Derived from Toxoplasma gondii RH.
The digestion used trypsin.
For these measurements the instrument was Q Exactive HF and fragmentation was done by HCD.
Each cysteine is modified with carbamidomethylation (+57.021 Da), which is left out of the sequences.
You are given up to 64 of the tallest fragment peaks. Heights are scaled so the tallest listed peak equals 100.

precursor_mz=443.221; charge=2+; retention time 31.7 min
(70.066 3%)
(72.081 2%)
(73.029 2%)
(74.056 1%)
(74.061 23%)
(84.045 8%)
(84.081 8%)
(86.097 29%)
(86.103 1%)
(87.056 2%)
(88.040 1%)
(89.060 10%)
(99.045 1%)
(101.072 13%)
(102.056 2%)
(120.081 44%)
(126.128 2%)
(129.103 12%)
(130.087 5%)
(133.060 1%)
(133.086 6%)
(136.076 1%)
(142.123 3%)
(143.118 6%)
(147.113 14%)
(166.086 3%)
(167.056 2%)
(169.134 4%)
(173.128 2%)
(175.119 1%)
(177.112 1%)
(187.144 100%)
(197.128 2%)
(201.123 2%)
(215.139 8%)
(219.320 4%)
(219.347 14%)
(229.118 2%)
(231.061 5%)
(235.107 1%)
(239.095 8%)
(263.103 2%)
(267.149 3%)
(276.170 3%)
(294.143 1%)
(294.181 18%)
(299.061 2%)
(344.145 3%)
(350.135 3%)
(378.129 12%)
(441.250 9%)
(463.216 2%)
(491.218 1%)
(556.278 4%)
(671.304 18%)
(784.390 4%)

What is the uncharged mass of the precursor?
884.427 Da, calculated as (m/z − 1.00728) × 2.

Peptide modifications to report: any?
Nope.

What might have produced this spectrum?
TLDDFFK, high, 99%

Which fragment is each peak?
a2: 187.144
imm F: 120.081
imm L/I: 86.097
a1: 74.061
y5: 671.304
y2: 294.181
y1: 147.113
int(DDF): 378.129
y1-H2O: 129.103
y3: 441.250
b2: 215.139
imm K-NH3: 84.081
y1-NH3: 130.087
int(DD): 231.061
y4: 556.278
y6: 784.390
int(LDD): 344.145
y2-H2O: 276.170
int(LD-CO): 201.123
int(DF): 263.103
int(LD): 229.118
b2-H2O: 197.128
int(DF-CO): 235.107
int(LDDF): 491.218
imm D: 88.040

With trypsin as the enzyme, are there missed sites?
No site was missed.

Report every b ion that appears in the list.
b2.